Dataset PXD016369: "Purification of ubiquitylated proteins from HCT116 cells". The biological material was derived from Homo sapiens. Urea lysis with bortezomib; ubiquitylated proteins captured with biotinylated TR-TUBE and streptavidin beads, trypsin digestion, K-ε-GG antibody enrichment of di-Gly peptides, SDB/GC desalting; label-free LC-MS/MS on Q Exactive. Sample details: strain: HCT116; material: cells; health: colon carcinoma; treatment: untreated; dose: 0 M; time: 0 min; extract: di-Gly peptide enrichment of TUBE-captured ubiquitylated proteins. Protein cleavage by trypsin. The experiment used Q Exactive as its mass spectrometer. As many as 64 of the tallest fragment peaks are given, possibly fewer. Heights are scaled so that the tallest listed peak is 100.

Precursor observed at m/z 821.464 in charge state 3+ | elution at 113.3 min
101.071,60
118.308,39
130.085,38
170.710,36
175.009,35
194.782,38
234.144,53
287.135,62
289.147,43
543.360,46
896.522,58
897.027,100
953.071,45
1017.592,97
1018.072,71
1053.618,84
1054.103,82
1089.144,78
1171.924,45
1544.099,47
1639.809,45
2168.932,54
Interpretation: TGQAAELGGLLKYVRPFLNSISK
How sure: uncertain, 60%
Other possibilities: nothing close
Measured neutral mass: 2461.370 Da
Marked peaks: y2 = 234.14; y16++ = 896.52; y17++ = 953.07; y18++ = 1017.59; b3 = 287.14; y1-NH3 = 130.09; immonium Q = 101.07; y16++ isotope = 897.03